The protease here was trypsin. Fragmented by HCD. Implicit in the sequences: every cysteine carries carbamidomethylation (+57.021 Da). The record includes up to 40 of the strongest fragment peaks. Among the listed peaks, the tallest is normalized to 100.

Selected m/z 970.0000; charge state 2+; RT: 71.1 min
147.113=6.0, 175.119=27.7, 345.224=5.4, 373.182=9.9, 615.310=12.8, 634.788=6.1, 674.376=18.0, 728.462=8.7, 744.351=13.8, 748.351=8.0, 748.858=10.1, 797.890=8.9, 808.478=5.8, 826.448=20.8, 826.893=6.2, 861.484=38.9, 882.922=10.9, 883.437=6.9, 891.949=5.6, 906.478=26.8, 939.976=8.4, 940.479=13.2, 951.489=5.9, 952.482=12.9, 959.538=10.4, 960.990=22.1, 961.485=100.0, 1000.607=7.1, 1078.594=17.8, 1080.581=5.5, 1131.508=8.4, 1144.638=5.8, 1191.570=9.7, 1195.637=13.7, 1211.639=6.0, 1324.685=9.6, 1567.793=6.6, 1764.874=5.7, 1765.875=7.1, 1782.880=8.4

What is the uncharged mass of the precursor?
Result 1937.985 Da; calc: (m/z − 1.00728) × 2.

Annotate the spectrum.
* 175.119 = y_1 +R
* 345.224 = y_3 +GL
* 808.478 = y_7
* 1195.637 = y_10 +QQM
* 1324.685 = y_11 +E
* 1782.880 = y_15
* 891.949 = y_15^2
* 373.182 = b_3 +RSE
* 615.310 = b_5 +LE
* 744.351 = b_6 +E
* 1131.508 = b_9 +QQM
* 634.788 = b_10^2 +H
* 748.351 = b_12^2 +LN
* 797.890 = b_13^2 +V
* 1764.874 = b_15 +GL
* 883.437 = y_15-NH3^2
* 960.990 = precursor-H2O^2
* 961.485 = precursor-NH3^2
* 748.858 = b_12^2 isotope
* 1765.875 = b_15 isotope

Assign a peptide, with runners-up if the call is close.
1) RSELEEQQMHLNVGLR (prob. 90%)

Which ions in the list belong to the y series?
y1, y3, y7, y10, y11 and y15.

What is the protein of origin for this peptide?
Cytoplasmic dynein 1 heavy chain 1 (DYNC1H1, Q14204), residues 3191 to 3206.

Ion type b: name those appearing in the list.
b3, b5, b6, b9, b10, b12, b13 and b15.

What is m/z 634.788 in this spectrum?
m/z 634.788: b_10^2, the first 10 residues (RSELEEQQMH), charge 2+.